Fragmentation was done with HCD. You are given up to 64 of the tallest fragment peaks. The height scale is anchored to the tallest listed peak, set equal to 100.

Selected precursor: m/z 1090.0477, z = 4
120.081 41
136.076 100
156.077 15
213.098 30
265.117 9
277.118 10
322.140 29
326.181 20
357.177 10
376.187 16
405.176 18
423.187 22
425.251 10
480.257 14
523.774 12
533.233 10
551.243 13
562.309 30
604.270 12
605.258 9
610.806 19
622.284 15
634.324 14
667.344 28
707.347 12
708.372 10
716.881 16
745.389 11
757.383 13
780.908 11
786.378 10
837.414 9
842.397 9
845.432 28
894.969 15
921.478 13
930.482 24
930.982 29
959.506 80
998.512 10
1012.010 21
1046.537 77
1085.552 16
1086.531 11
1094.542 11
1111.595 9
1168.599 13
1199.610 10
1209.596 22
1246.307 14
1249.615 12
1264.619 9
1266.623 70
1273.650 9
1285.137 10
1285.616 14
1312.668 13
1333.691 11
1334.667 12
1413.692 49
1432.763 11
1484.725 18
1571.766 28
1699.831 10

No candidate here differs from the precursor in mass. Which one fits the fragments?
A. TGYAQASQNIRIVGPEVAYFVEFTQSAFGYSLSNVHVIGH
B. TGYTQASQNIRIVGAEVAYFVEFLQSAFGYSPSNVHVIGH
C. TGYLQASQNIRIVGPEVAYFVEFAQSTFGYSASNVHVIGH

Answer B: TGYTQASQNIRIVGAEVAYFVEFLQSAFGYSPSNVHVIGH.

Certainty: firm, 99%
Ions assigned: 156.08 [y1+]; 213.10 [y2+]; 326.18 [y3+]; 425.25 [y4+]; 562.31 [y5+]; 959.51 [y9+]; 480.26 [y9++]; 1046.54 [y10+]; 523.77 [y10++]; 1209.60 [y11+]; 1266.62 [y12+]; 1413.69 [y13+]; 707.35 [y13++]; 1484.73 [y14+]; 1571.77 [y15+]; 786.38 [y15++]; 1699.83 [y16+]; 1094.54 [y20++]; 1249.62 [y22++]; 1285.14 [y23++]; 1334.67 [y24++]; 322.14 [b3+]; 423.19 [b4+]; 551.24 [b5+]; 622.28 [b6+]; 610.81 [b11++]; 1333.69 [b12+]; 667.34 [b12++]; 1432.76 [b13+]; 716.88 [b13++]; 745.39 [b14++]; 780.91 [b15++]; 845.43 [b16++]; 894.97 [b17++]; 930.48 [b18++]; 1012.01 [b19++]; 1085.55 [b20++]; 1199.61 [b22++]; 405.18 [b4-H2O+]; 533.23 [b5-H2O+]; 604.27 [b6-H2O+]; 605.26 [b6-NH3+]; 708.37 [b13-NH3++]; 921.48 [b18-H2O++]; 1264.62 [b23-NH3++]; 265.12 [YT internal]; 277.12 [EF internal]; 357.18 [VGAE internal]; 376.19 [FVE internal]; 120.08 [immonium F]; 136.08 [immonium Y]; 930.98 [b18++ isotope]